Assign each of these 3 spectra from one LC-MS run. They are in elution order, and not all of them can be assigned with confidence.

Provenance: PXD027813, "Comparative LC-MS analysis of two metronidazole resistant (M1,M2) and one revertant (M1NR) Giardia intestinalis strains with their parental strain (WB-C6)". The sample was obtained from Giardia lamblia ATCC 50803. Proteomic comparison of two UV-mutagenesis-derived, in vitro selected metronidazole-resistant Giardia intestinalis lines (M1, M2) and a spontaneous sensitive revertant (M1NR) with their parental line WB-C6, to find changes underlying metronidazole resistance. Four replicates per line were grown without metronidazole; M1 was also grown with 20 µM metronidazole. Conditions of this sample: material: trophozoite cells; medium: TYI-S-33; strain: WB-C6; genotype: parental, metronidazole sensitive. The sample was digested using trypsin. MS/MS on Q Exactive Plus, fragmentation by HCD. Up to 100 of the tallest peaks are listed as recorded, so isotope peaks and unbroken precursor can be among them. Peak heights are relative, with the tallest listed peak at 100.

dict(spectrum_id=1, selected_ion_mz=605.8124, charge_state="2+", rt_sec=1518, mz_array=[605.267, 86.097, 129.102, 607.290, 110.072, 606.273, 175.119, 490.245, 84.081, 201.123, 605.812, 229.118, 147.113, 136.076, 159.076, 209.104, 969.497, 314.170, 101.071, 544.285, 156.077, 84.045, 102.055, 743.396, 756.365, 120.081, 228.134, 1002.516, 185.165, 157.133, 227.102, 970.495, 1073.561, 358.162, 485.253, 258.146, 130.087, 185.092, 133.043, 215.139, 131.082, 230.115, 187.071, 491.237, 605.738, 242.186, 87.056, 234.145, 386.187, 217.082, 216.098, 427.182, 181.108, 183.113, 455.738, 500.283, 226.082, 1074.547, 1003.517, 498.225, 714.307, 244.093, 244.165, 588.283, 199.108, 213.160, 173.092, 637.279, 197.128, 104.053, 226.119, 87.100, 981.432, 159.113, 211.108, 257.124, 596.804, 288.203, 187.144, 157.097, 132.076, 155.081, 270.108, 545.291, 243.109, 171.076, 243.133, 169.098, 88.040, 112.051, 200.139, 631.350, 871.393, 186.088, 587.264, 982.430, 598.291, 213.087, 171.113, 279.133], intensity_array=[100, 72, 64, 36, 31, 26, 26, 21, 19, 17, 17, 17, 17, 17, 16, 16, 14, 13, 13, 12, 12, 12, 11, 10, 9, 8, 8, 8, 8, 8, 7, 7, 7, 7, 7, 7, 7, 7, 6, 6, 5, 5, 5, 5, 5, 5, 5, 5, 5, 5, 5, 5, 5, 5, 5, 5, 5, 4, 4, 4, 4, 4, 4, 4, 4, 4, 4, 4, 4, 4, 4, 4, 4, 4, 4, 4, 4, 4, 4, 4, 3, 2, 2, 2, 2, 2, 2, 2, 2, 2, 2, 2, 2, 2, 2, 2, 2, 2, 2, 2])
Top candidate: HAEEIGNTALR - 0.40
Observed mass: 1209.610 Da
Fragment annotation: 84.05 imm(E-H2O), 86.10 imm(L/I), 87.06 imm(N), 87.10 imm(L/I) 13C, 102.06 imm(E), 110.07 imm(H), 175.12 y1, 181.11 a2, 209.10 b2, 288.20 y2, 596.80 parent-H2O++, 605.81 parent++, 631.35 y6, 1002.52 y9, 1003.52 y9 13C, 1073.56 y10

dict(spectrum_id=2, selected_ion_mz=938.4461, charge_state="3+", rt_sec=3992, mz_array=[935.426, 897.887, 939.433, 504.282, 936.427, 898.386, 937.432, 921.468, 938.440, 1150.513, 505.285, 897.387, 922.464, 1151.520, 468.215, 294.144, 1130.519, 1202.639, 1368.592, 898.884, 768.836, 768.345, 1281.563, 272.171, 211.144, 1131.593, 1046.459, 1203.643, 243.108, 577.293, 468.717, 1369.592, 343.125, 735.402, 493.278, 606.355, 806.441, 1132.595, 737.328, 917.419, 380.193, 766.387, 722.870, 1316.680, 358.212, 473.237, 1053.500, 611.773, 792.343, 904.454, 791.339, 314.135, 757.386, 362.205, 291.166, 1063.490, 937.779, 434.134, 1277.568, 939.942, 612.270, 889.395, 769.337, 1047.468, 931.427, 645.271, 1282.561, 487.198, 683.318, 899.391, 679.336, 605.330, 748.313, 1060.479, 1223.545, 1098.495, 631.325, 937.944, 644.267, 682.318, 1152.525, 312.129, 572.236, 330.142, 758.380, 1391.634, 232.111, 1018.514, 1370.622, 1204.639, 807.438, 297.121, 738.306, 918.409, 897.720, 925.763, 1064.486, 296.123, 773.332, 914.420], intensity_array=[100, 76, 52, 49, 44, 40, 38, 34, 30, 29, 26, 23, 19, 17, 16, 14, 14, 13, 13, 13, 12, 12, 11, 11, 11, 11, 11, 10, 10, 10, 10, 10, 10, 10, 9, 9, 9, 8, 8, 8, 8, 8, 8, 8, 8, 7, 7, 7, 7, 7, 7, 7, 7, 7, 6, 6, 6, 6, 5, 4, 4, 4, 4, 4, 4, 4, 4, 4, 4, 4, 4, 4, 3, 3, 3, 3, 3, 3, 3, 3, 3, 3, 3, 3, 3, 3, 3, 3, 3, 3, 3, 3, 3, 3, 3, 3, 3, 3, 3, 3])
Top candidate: LEHLLEADPLANQSMSQPTC(+57.02)SQAGSK via the M+1 peak - 0.99
Formula: C116H190N34O43S2
Observed mass: 2812.316 Da (M+1 peak)
Fragment annotation: 211.14 int(PL), 243.11 int(NQ), 291.17 y3, 312.13 int(NQS-H2O), 330.14 int(NQS), 362.21 y4, 380.19 b3, 468.22 y9++, 468.72 y9++ 13C, 473.24 y5-NH3, 487.20 int(QPTC(+57.02)), 493.28 b4, 577.29 y6, 606.36 b5, 722.87 b13++, 735.40 b6, 737.33 y7, 757.39 b14-H2O++, 766.39 b14++, 806.44 b7, 807.44 b7 13C, 889.40 y17-NH3++, 917.42 y9-H2O, 918.41 y9-NH3, 921.47 b8, 922.46 b8 13C, 935.43 y9, 936.43 y9 13C, 937.43 y9 13C2, 938.44 y9 13C3, 1018.51 b9, 1046.46 y10-NH3, 1047.47 y10-NH3 13C, 1063.49 y10, 1064.49 y10 13C, 1131.59 b10, 1132.60 b10 13C, 1150.51 y11, 1151.52 y11 13C, 1152.53 y11 13C2, 1202.64 b11, 1203.64 b11 13C, 1204.64 b11 13C2, 1281.56 y12, 1282.56 y12 13C, 1316.68 b12, 1368.59 y13, 1369.59 y13 13C

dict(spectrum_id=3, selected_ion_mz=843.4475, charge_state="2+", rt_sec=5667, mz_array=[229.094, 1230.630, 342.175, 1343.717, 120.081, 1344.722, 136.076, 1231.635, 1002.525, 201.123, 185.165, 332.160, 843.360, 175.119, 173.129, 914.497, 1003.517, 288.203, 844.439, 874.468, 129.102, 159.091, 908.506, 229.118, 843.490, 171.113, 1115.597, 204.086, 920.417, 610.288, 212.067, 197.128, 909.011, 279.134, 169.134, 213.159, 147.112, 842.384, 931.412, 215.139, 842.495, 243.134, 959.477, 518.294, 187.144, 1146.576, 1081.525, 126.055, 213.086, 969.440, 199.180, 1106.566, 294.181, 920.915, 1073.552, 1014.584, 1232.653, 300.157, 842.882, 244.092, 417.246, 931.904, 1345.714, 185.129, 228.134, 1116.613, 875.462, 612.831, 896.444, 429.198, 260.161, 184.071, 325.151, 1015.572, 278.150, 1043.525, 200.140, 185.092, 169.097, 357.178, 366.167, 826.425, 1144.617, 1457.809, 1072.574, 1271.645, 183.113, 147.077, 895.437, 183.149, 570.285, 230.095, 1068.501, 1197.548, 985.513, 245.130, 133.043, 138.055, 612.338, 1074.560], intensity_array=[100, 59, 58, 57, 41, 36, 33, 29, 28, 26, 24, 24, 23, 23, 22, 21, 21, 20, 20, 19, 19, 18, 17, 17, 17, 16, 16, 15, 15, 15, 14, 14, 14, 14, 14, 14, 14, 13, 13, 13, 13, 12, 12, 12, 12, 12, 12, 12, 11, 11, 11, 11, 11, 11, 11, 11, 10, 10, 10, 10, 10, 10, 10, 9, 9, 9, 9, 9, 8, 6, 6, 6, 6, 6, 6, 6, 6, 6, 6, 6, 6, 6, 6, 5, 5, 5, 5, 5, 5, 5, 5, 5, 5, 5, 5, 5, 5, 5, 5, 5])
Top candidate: NNIIDLQNELTELR via the M+1 peak - 0.99
Formula: C71H121N21O26
Observed mass: 1684.880 Da (M+1 peak)
Fragment annotation: 175.12 y1, 212.07 b2-NH3, 229.09 b2, 230.10 b2 13C, 288.20 y2, 325.15 b3-NH3, 342.18 b3, 357.18 int(DLQ), 417.25 y3, 518.29 y4, 570.29 b5, 874.47 y7, 1002.53 y8, 1115.60 y9, 1230.63 y10, 1231.64 y10 13C, 1343.72 y11, 1344.72 y11 13C, 1345.71 y11 13C2